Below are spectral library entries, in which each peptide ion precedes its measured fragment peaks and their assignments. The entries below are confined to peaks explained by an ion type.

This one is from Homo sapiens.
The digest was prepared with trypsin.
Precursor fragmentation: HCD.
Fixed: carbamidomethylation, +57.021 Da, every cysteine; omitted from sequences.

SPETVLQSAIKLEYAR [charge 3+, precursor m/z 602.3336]
136.076 7 imm Y
157.097 66 a2
173.128 10 internal TV-CO
175.119 8 y1
185.092 52 b2
199.108 14 internal PE-CO
201.123 11 internal TV
213.086 7 internal ET-H2O
227.103 23 internal PE
231.097 6 internal ET
242.149 11 internal LQ
296.123 12 b3-H2O
310.139 8 internal PET-H2O
314.134 22 b3
328.149 8 internal PET
390.224 13 y6(2+)
397.171 17 b4-H2O
409.219 20 y3
415.181 15 b4
496.239 11 b5-H2O
525.799 23 y9(2+)
538.262 20 y4
573.321 58 y15(3+)
573.655 74 y15(3+) M+1
580.826 15 y10-H2O(2+)
581.320 23 y10-NH3(2+)
589.829 29 y10(2+)
596.330 8 p-H2O(3+)
596.661 12 p-NH3(3+)
646.372 85 y11(2+)
651.345 50 y5
695.905 46 y12(2+)
737.424 8 y13-H2O(2+)
746.429 100 y13(2+)
779.440 46 y6
801.946 27 y14-H2O(2+)
810.951 69 y14(2+)
892.520 23 y7
963.558 16 y8
1050.595 47 y9
1178.655 20 y10
1291.727 11 y11
Conf.: confident